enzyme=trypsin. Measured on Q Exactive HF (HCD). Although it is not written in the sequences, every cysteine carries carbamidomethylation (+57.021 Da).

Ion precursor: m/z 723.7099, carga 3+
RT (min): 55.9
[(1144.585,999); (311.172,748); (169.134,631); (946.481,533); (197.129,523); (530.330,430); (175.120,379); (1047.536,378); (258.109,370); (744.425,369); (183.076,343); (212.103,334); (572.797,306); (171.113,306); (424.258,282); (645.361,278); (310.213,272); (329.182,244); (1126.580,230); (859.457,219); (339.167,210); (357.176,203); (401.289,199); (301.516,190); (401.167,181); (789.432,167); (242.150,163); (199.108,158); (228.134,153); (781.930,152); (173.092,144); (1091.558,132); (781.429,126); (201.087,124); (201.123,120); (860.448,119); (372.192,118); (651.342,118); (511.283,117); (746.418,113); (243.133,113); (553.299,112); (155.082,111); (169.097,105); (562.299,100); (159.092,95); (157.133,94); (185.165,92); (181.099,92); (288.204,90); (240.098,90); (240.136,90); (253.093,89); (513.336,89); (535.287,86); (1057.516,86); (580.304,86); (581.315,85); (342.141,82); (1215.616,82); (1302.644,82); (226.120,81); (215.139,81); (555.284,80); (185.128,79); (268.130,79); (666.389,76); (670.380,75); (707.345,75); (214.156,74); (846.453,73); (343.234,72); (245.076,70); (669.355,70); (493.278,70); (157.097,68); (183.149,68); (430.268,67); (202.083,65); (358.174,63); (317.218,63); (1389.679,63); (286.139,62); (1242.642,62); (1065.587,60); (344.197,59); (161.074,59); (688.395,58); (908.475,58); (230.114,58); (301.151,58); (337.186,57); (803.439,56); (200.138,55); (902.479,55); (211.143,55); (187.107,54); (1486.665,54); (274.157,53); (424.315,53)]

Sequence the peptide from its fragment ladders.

The precursor ion at m/z 723.7099 carries charge 3+, so its neutral mass is 2168.108 Da.

The y ladder begins at 19.018 (water plus a proton) and is read from the C-terminus:
y1 175.120: +156.102 = R
y2 288.204: +113.084 = L/I
y3 401.289: +113.085 = L/I
y4 530.330: +129.041 = E
y5 645.361: +115.031 = D
y6 744.425: +99.064 = V
y7 859.457: +115.032 = D
y8 946.481: +87.024 = S
y9 1047.536: +101.055 = T
y10 1144.585: +97.049 = P
y11 1215.616: +71.031 = A
y12 1302.644: +87.028 = S
y13 1389.679: +87.035 = S
From: last y ion; to: whole peptide (MH+); difference: 779.44 = residues left unassigned

b series (read from the N-terminus; start 1.007, a proton):
b2 201.087: +200.080 = a mass that would fit A + E
b3 258.109: +57.022 = G
b4 357.176: +99.067 = V
b6 553.299: +196.123 = a mass that would fit P + V
b7 666.389: +113.090 = L/I

Between the cleavages of b 666.389 and y 1389.679, by the precursor mass: 114.05 = N

Partial sequence: {200.080}GV{196.123}LNSSAPTSDVDELLR. Leu and Ile weigh the same, so both are written L.

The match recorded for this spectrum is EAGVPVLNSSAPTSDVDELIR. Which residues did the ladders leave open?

200.080 Da is EA, whose residues add up to 200.080.
196.123 Da is PV, whose residues add up to 196.121.
The whole peptide comes to 2168.096 Da, against 2168.108 measured.

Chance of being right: 99%
Peak identities: [(1144.59, "y10"), (169.13, "internal VP-CO"), (946.48, "y8"), (197.13, "internal VP"), (530.33, "y4"), (175.12, "y1"), (1047.54, "y9"), (258.11, "b3"), (744.43, "y6"), (183.08, "b2-H2O"), (572.80, "y10 2+"), (171.11, "internal PT-CO"), (424.26, "internal PVLN"), (645.36, "y5"), (310.21, "internal PVL"), (329.18, "a4"), (1126.58, "y10-H2O"), (859.46, "y7"), (339.17, "b4-H2O"), (357.18, "b4"), (401.29, "y3"), (401.17, "internal PTSD"), (199.11, "internal PT"), (228.13, "internal LN"), (173.09, "a2"), (201.09, "b2"), (243.13, "internal EL"), (553.30, "b6"), (169.10, "internal AP"), (181.10, "internal PT-H2O"), (288.20, "y2"), (240.10, "b3-H2O"), (535.29, "b6-H2O"), (1215.62, "y11"), (1302.64, "y12"), (215.14, "internal EL-CO"), (268.13, "internal PTS-H2O"), (666.39, "b7"), (245.08, "internal DE"), (157.10, "internal GV"), (202.08, "internal NS"), (1389.68, "y13"), (286.14, "internal PTS"), (230.11, "a3"), (200.14, "internal LN-CO")]